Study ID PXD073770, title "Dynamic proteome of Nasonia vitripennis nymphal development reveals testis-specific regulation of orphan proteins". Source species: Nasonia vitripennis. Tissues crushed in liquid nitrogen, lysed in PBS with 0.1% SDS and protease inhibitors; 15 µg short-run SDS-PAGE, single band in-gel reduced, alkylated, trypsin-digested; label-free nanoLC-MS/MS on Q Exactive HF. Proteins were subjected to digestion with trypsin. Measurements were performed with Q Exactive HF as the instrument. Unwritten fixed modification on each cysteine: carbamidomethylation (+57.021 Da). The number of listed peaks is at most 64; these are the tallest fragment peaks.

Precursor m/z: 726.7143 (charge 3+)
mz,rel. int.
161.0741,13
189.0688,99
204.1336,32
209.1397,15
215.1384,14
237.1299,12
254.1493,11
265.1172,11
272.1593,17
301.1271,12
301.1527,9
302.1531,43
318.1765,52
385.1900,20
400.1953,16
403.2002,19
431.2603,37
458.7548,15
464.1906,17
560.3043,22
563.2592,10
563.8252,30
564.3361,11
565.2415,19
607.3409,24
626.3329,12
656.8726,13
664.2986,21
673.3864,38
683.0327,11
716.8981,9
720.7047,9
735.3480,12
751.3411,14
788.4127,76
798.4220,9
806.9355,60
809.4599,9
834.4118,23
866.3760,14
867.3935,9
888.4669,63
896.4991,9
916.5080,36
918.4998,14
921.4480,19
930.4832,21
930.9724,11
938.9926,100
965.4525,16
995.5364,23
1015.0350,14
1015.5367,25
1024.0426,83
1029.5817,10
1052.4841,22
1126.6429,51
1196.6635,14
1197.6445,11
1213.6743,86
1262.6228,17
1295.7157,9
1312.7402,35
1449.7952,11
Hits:
#1 MGLTYYHVSPLKDLEINGK, 99%
Mods: none
Chemical formula: C99H156N24O29S
Calculated monoisotopic mass: 2177.1191 Da
Protein match: Apolipophorins (100120378, A0A7M7G5E8)
Organism: Nasonia vitripennis
Neutral mass: 2177.121 Da
Residues whose order the peaks leave open: G18-K19
Labelled peaks: a2 161.0741 | b2 189.0688 | y2 204.1336 | int(LT) 215.1384 | int(GLT-H2O) 254.1493 | int(TY) 265.1172 | int(GLT) 272.1593 | int(YH) 301.1271 | y3-NH3 301.1527 | b3 302.1531 | y3 318.1765 | b4-H2O 385.1900 | int(YHV) 400.1953 | b4 403.2002 | y4 431.2603 | y8++ 458.7548 | int(YYH) 464.1906 | y5 560.3043 | int(YYHV) 563.2592 | y10++ 563.8252 | int(TYYH) 565.2415 | y11++ 607.3409 | y16+++ 626.3329 | y12++ 656.8726 | y6 673.3864 | y18+++ 683.0327 | y13-NH3++ 716.8981 | parent-H2O+++ 720.7047 | y7 788.4127 | y14-NH3++ 798.4220 | y14++ 806.9355 | b7 866.3760 | y15++ 888.4669 | y8 916.5080 | y16-NH3++ 930.4832 | b16++ 930.9724 | y16++ 938.9926 | b8 965.4525 | y17++ 995.5364 | y18-H2O++ 1015.0350 | y18-NH3++ 1015.5367 | y18++ 1024.0426 | y9 1029.5817 | b9 1052.4841 | y10 1126.6429 | y11 1213.6743 | b11 1262.6228 | y12-NH3 1295.7157 | y12 1312.7402 | y13 1449.7952